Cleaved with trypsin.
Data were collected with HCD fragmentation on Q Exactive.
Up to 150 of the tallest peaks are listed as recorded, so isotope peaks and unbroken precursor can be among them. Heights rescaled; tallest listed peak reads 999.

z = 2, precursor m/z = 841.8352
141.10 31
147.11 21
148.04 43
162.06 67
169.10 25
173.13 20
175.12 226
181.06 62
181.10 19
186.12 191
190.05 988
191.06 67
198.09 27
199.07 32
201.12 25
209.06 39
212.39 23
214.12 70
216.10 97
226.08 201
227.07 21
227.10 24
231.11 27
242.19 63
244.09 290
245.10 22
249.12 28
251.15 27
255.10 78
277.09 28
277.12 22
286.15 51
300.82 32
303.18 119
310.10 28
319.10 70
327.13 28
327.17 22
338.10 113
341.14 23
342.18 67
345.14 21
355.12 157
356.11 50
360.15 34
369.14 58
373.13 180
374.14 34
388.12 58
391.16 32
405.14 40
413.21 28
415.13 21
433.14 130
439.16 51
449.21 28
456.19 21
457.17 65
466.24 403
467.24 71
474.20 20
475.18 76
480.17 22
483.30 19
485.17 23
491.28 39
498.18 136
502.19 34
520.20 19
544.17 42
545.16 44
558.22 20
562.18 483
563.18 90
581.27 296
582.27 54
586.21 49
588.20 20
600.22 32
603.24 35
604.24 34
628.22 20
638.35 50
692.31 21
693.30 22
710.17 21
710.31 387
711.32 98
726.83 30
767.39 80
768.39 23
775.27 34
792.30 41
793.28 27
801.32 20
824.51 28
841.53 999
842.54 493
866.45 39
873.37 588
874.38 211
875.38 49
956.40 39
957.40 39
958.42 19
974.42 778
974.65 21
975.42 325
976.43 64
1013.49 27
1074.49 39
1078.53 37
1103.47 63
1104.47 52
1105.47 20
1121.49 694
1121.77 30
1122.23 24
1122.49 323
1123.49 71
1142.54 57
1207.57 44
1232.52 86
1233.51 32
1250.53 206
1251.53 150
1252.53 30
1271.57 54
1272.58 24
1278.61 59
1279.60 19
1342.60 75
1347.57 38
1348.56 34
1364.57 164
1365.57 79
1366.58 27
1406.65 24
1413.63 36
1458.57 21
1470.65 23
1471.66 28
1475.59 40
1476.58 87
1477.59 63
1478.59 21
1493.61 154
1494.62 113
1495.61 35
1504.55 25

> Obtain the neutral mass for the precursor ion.
1681.656 Da, calculated as (m/z − 1.00728) × 2.

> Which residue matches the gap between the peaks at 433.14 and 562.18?
Taking the difference yields 129.04, in agreement with glutamate (E), residue mass 129.04.

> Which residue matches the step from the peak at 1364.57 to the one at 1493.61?
Measured gap 129.04 versus residue mass 129.04: a match to glutamate (E).

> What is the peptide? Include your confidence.
#1 [Acetyl]-M[Oxidation]ENEFTYEDYQR (near certain)

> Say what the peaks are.
162.06 [a1]; 175.12 [y1]; 190.05 [b1]; 191.06 [b1+i]; 216.10 [EN-CO internal]; 226.08 [EN-H2O internal]; 231.11 [FT-H2O internal]; 244.09 [EN internal]; 245.10 [EN internal+i]; 249.12 [FT internal]; 255.10 [b2-CH4SO]; 277.12 [EF internal]; 286.15 [y2-NH3]; 303.18 [y2]; 319.10 [b2]; 355.12 [ENE-H2O internal]; 369.14 [b3-CH4SO]; 373.13 [ENE internal]; 374.14 [ENE internal+i]; 391.16 [NEF internal]; 405.14 [a3]; 415.13 [b3-H2O]; 433.14 [b3]; 449.21 [y3-NH3]; 466.24 [y3]; 467.24 [y3+i]; 498.18 [b4-CH4SO]; 520.20 [ENEF internal]; 544.17 [b4-H2O]; 545.16 [b4-NH3]; 562.18 [b4]; 563.18 [b4+i]; 581.27 [y4]; 582.27 [y4+i]; 710.31 [y5]; 711.32 [y5+i]; 793.28 [b6-NH3]; 873.37 [y6]; 874.38 [y6+i]; 875.38 [y6+2i]; 956.40 [y7-H2O]; 957.40 [y7-H2O+i]; 974.42 [y7]; 975.42 [y7+i]; 976.43 [y7+2i]; 1103.47 [y8-H2O]; 1104.47 [y8-H2O+i]; 1105.47 [y8-H2O+2i]; 1121.49 [y8]; 1122.49 [y8+i]; 1123.49 [y8+2i]; 1232.52 [y9-H2O]; 1233.51 [y9-H2O+i]; 1250.53 [y9]; 1251.53 [y9+i]; 1252.53 [y9+2i]; 1364.57 [y10]; 1365.57 [y10+i]; 1366.58 [y10+2i]; 1476.58 [y11-NH3]; 1477.59 [y11-NH3+i]; 1478.59 [y11-NH3+2i]; 1493.61 [y11]; 1494.62 [y11+i]
Apparently also in the isolation window: NVQAEEM[Oxidation]VEFSSGLK [z=2] - 147.11 [y1]; 214.12 [b2]; 342.18 [b3]; 413.21 [b4]; 491.28 [y5]; 638.35 [y6]; 767.39 [y7]; 1013.49 [y9]; 1142.54 [y10]